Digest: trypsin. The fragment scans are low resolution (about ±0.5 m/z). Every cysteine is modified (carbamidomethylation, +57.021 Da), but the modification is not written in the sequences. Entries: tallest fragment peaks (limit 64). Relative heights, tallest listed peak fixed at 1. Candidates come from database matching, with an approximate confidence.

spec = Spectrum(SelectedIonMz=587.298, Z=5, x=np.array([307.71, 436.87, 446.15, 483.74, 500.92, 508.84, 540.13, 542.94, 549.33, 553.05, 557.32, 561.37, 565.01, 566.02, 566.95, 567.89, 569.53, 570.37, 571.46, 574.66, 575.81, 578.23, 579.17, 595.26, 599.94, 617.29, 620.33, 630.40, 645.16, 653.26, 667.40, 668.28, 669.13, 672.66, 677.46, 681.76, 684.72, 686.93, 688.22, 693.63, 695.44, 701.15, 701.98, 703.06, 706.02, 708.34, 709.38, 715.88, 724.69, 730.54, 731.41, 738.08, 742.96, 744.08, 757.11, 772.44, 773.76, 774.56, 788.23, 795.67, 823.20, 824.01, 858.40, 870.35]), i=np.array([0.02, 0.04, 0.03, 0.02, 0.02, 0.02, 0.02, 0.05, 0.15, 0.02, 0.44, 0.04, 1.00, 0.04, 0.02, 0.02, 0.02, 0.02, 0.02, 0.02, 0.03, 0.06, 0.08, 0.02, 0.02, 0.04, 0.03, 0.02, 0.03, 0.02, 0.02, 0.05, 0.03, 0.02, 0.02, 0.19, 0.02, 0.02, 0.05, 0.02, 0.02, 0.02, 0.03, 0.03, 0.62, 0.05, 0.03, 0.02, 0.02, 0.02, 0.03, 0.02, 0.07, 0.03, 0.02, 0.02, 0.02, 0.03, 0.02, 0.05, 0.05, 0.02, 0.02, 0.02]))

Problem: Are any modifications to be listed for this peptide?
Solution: Modifications to report: none.

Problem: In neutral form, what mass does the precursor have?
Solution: M = (m/z − 1.00728) × 5 = 2931.454 Da.

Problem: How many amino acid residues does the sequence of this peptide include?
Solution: 25 residues long.

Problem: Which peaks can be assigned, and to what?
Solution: 774.56 (y13²⁺); 549.33 (y14³⁺); 708.34 (b6); 681.76 (b18-H2O³⁺); 709.38 (b6 13C)

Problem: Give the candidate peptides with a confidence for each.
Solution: IPNMDHPQILEPVLHNPDEEDKVPR
Chance of being right: 0.99